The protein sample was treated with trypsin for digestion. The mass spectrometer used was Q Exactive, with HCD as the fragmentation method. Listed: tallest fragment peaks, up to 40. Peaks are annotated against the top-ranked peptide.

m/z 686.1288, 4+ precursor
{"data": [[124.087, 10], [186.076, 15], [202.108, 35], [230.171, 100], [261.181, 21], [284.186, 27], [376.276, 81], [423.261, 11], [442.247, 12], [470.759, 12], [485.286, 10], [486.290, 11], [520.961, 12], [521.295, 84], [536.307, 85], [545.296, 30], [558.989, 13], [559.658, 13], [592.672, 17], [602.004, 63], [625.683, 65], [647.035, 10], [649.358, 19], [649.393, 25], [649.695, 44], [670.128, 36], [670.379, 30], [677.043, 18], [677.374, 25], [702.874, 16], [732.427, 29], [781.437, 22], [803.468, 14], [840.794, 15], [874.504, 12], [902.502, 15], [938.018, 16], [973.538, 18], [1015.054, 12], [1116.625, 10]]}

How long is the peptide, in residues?
15 amino acid residues.

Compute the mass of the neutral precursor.
2740.486 Da, found by subtracting 1.00728 from the m/z and multiplying the difference by 4.

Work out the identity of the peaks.
376.276 y1; 536.307 y2; 649.393 y3; 423.261 b3(2+); 545.296 b5(2+); 781.437 b7(2+); 521.295 b7(3+); 558.989 b8(3+); 902.502 b9(2+); 602.004 b9(3+); 938.018 b10(2+); 625.683 b10(3+); 973.538 b11(2+); 649.358 b11(3+); 732.427 y4-CH4SO; 803.468 y5-CH4SO; 874.504 y6-CH4SO; 1116.625 y8-CH4SO; 670.128 precursor-CH4SO(4+); 230.171 cleaved tag; 670.379 precursor-CH4SO(4+) 13C

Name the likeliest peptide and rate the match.
[TMT6plex]-EK[TMT6plex]EEDK[TMT6plex]DLEAAM[Oxidation]LC[Carbamidomethyl]K[TMT6plex] (firm, 99%)

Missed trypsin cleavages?
The missed-cleavage count is 2, with no cut after K2 and K6.

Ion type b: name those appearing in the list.
b3, b5, b7, b8, b9, b10 and b11.

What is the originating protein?
[F-actin]-monooxygenase MICAL3 (Mical3, Q8CJ19), residues 1972 to 1986.

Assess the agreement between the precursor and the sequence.
Error in ppm: +2.3 (calculated m/z 686.1272).